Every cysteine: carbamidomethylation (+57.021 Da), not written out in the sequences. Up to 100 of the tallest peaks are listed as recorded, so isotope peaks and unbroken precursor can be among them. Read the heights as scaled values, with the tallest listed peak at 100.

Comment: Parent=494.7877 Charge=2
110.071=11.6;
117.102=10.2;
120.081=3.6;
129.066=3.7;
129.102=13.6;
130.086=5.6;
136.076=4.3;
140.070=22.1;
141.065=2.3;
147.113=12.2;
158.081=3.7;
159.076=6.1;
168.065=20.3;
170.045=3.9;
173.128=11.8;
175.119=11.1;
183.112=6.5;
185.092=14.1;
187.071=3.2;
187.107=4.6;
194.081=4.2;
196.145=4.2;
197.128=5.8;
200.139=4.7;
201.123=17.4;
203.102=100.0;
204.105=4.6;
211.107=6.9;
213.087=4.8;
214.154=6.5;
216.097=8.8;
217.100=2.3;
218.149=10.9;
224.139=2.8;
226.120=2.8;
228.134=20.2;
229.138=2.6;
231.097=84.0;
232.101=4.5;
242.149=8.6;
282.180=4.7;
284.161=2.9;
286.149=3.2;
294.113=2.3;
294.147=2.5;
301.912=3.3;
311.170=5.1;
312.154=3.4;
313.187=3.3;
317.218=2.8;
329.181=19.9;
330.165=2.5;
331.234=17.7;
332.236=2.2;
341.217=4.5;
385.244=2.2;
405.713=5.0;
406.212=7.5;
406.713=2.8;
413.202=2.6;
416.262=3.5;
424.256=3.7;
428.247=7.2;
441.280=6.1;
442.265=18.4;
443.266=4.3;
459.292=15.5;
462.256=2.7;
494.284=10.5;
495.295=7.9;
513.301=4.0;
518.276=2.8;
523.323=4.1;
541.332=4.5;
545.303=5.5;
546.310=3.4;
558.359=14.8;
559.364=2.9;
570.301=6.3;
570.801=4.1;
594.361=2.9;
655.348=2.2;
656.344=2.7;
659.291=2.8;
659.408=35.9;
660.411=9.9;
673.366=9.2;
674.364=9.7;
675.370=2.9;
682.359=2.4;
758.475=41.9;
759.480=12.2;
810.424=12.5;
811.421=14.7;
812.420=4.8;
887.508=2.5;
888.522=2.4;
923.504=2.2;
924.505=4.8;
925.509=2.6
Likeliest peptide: TEVTVQLAK
Chance of being right: 0.99
Mods: none
Elemental formula: C43H77N11O15
Error: +0.8 ppm
Bond coverage: 7 of 8
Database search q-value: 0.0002
Order taken from the database: T1-E2
Fragment assignments: [(129.102, "y1-H2O"), (130.086, "y1-NH3"), (147.113, "y1"), (200.139, "y2-H2O"), (201.123, "y2-NH3"), (203.102, "a2"), (204.105, "a2 iso1"), (213.087, "b2-H2O"), (214.154, "int. QL-CO"), (218.149, "y2"), (228.134, "int. VQ"), (229.138, "int. VQ iso1"), (231.097, "b2"), (232.101, "b2 iso1"), (242.149, "int. QL"), (311.170, "int. TVQ-H2O"), (312.154, "b3-H2O"), (313.187, "int. QLA"), (329.181, "int. TVQ"), (330.165, "b3"), (331.234, "y3"), (332.236, "y3 iso1"), (341.217, "int. VQL"), (413.202, "b4-H2O"), (428.247, "int. VTVQ"), (441.280, "y4-H2O"), (442.265, "y4-NH3"), (443.266, "y4-NH3 iso1"), (459.292, "y4"), (541.332, "y5-NH3"), (558.359, "y5"), (559.364, "y5 iso1"), (659.408, "y6"), (660.411, "y6 iso1"), (758.475, "y7"), (759.480, "y7 iso1")]

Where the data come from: Protease: trypsin. The mass spectrometer used was Q Exactive, with HCD as the fragmentation method.